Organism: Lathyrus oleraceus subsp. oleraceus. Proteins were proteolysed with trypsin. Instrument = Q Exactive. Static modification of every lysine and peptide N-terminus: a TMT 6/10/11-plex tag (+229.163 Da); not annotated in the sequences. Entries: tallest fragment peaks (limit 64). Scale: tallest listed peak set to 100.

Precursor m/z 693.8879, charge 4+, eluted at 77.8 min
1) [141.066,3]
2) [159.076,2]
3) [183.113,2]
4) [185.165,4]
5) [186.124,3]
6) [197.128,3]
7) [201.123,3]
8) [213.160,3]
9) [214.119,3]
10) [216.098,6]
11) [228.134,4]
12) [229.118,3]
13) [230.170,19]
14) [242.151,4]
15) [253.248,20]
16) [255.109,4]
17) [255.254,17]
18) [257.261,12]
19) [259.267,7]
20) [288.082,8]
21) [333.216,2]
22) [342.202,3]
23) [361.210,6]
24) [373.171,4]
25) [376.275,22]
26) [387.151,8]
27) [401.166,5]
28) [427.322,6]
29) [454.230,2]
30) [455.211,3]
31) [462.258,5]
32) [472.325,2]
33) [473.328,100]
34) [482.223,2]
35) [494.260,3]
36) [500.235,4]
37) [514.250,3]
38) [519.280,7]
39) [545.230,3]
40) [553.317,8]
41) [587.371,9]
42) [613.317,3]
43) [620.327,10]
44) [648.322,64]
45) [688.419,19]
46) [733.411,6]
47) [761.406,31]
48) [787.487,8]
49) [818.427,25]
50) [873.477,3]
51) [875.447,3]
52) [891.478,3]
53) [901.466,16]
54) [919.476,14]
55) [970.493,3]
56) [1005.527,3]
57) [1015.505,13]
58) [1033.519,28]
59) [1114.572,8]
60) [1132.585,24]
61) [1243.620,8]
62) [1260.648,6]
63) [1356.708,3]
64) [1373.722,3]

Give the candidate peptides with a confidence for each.
MTGEIGTNVQIVGDDLLVTNPK 0.99

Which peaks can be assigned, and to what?
141.066 = internal TG-H2O | 159.076 = internal TG | 183.113 = internal VT-H2O | 185.165 = internal IV-CO | 186.124 = internal NV-CO | 201.123 = internal VT | 213.160 = internal IV | 214.119 = internal NV | 216.098 = internal TN | 228.134 = internal VQ | 229.118 = internal DL | 230.170 = whole tag | 242.151 = internal QI | 288.082 = internal GDD | 333.216 = a1 | 342.202 = internal DLL | 361.210 = b1 | 376.275 = y1 | 387.151 = internal VGDD | 401.166 = internal GDDL | 462.258 = b2 | 473.328 = y2 | 519.280 = b3 | 587.371 = y3 | 620.327 = a4 | 648.322 = b4 | 688.419 = y4 | 733.411 = a5 | 761.406 = b5 | 787.487 = y5 | 818.427 = b6 | 891.478 = a7 | 901.466 = b7-H2O | 919.476 = b7 | 1005.527 = a8 | 1015.505 = b8-H2O | 1033.519 = b8 | 1114.572 = b9-H2O | 1132.585 = b9 | 1243.620 = b10-NH3 | 1260.648 = b10 | 1356.708 = b11-NH3 | 1373.722 = b11

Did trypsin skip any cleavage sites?
No, none.

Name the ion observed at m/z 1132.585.
The m/z 1132.585 peak is b9, meaning the first 9 residues (MTGEIGTNV), charge 1+.